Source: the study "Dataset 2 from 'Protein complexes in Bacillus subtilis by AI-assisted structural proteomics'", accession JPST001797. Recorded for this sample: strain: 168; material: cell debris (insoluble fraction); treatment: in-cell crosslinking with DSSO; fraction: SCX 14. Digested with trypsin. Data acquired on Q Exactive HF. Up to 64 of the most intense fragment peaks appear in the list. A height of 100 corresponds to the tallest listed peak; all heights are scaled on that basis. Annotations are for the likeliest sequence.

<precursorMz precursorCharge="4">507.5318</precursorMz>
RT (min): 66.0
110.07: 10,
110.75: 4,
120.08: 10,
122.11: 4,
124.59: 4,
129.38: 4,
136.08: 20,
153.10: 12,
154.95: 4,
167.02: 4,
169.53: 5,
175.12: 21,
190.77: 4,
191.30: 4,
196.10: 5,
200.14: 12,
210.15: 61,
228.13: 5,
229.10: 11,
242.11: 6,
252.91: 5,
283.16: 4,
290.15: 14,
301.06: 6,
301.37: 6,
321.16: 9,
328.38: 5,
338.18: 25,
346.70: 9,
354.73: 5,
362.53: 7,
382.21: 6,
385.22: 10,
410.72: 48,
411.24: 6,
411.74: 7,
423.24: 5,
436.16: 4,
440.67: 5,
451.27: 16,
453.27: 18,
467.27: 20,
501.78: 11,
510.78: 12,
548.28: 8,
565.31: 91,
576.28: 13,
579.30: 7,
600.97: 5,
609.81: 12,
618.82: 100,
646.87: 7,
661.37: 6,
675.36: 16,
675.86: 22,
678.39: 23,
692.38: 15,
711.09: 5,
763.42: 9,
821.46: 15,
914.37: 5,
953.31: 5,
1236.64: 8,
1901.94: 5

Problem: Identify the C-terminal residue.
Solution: Arginine, R.

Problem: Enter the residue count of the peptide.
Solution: It contains 18 residues.

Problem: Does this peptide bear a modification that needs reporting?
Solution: No modifications to list.

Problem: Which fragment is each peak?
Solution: 175.12: y1; 338.18: y2; 451.27: y3; 565.31: y4; 283.16: y4^2; 678.39: y5; 385.22: b3; 579.30: b5; 290.15: b5^2; 692.38: b6; 346.70: b6^2; 763.42: b7; 382.21: b7^2; 410.72: b8^2; 467.27: b9^2; 510.78: b10^2; 1236.64: b12; 618.82: b12^2; 675.36: b13^2; 321.16: y2-NH3; 548.28: y4-NH3; 661.37: y5-NH3; 501.78: b10-H2O^2; 609.81: b12-H2O^2; 200.14: internal IN-CO; 228.13: internal IN; 110.07: immonium H; 136.08: immonium Y; 675.86: b13^2 M+1

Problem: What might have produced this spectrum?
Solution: RIDGHLAGLSTDLINIYR (confident, 99%)

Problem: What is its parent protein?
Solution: Adenine deaminase (adeC, P39761), residues 196 to 213.

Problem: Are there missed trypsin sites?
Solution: It contains 1, located after R1.

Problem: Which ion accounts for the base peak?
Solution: Ion b12^2 is the peak at m/z 618.82: the first 12 residues (RIDGHLAGLSTD), charge 2+.

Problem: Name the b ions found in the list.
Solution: b3, b5, b6, b7, b8, b9, b10, b12 and b13.